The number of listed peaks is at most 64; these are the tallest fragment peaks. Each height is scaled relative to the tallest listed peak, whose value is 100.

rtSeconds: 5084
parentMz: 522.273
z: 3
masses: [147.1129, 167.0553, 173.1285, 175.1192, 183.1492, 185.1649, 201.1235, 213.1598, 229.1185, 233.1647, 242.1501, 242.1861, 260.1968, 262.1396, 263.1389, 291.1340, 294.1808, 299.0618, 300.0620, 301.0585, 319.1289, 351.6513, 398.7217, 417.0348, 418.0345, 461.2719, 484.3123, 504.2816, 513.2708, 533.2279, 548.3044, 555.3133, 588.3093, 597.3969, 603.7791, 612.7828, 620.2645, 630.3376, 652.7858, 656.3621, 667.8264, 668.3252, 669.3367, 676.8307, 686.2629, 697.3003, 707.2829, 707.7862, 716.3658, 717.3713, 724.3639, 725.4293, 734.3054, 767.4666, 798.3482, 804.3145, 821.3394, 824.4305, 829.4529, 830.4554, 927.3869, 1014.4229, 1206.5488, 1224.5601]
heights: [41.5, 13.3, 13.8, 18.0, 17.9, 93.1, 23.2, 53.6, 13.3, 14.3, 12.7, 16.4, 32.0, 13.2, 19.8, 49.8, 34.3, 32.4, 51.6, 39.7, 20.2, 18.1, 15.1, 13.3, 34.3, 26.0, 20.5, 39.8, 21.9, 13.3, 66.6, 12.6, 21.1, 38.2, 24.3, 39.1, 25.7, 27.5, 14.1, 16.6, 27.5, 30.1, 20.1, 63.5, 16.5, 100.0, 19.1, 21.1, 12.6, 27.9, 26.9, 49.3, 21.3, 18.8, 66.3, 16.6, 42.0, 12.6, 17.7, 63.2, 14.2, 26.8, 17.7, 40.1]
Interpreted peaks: 147.1129 (y(1) +K) | 260.1968 (y(2) +I) | 461.2719 (y(4) +SN) | 548.3044 (y(5) +S) | 697.3003 (y(6) +C[Methylthio]) | 798.3482 (y(7) +T) | 927.3869 (y(8) +E) | 1014.4229 (y(9) +S) | 1224.5601 (y(11) +PL) | 612.7828 (y(11)(2+)) | 676.8307 (y(12)(2+) +K) | 213.1598 (b(2) +VL) | 767.4666 (b(7)) | 242.1861 (y(2)-H2O) | 1206.5488 (y(11)-H2O) | 603.7791 (y(11)-H2O(2+)) | 667.8264 (y(12)-H2O(2+)) | 724.3639 (y(13)-H2O(2+)) | 185.1649 (a(2)) | 173.1285 (internal LS-CO) | 201.1235 (internal LS) | 668.3252 (y(12)-H2O(2+) iso1)
Interpretation: VLKPLSETC[Methylthio]SSNIK
Confidence in the match: 0.99
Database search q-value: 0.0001 | Protein match: Shugoshin 2A (Sgo2a, Q7TSY8) | Residues: 1033-1046 | Protein's organism: Mus musculus | Precursor neutral mass: 1563.797 Da

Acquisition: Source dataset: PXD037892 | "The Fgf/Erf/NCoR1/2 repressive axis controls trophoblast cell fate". The material is from Mus musculus. Recorded for this sample: strain: TSGFP trophoblast stem cell line; material: trophoblast stem cells; genotype: Tbl1x-3xFlag overexpression; treatment: PD0325901; dose: 3 µM; extract: anti-FLAG co-immunoprecipitation of nuclear extract, on-bead digest; method: Orbitrap Fusion Lumos. Proteolysis: trypsin. Frag. method: HCD.